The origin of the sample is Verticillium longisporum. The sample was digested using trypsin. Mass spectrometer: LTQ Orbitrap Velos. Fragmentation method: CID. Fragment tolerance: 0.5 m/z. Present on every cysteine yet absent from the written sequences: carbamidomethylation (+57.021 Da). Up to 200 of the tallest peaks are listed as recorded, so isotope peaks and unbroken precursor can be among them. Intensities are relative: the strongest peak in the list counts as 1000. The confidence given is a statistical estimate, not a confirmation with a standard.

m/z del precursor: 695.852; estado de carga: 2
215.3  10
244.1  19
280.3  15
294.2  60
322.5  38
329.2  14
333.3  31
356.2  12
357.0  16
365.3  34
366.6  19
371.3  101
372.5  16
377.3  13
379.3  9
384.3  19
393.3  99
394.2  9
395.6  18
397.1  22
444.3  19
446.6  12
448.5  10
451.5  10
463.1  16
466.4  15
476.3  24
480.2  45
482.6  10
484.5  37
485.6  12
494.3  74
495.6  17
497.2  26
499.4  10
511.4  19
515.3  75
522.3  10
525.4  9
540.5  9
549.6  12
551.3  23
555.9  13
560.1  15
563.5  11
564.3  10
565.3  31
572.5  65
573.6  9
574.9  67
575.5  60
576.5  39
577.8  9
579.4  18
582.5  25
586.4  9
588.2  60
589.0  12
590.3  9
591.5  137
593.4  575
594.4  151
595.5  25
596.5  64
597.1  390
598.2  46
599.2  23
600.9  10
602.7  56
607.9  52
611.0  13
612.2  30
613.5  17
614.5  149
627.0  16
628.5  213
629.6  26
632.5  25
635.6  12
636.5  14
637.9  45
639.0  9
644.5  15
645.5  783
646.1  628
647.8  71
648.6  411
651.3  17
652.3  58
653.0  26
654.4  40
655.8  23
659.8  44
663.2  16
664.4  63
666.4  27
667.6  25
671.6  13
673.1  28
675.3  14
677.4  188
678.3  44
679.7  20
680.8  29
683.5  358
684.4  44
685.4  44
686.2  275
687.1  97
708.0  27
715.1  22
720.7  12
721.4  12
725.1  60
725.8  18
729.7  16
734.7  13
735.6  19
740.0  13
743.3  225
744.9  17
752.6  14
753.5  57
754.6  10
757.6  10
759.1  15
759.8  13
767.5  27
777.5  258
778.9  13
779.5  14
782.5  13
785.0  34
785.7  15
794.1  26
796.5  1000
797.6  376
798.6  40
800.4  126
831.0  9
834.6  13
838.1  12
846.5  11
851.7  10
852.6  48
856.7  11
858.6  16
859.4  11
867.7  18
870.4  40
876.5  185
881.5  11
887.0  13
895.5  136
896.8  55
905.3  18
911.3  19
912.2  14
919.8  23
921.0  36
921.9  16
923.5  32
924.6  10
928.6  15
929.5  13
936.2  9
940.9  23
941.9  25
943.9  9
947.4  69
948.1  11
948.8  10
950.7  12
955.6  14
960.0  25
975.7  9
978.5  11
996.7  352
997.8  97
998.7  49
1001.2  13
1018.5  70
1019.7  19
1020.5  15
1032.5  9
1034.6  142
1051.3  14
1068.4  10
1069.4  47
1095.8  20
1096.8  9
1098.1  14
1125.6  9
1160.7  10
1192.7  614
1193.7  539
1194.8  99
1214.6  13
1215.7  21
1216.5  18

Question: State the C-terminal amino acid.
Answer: That is arginine (R).

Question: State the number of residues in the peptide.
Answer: Its length is 14 residues.

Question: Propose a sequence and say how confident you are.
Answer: DAGLSAVEGPTAFR (99%)

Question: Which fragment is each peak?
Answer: [(322.5, "y2"), (393.3, "y3"), (394.2, "y3 isotope"), (494.3, "y4"), (515.3, "b6"), (591.5, "y5"), (596.5, "b7-H2O"), (614.5, "b7"), (648.6, "y6"), (743.3, "b8"), (777.5, "y7"), (800.4, "b9"), (876.5, "y8"), (1034.6, "y10")]

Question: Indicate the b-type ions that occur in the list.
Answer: b6, b7, b8 and b9.

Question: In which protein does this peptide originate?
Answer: Endo-1,5-alpha-L-arabinanase A (BN1708_013610, A0A0G4LMA6), residues 342 to 355; number of other genes with the same peptide: 5.

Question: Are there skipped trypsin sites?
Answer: Missed sites: 0.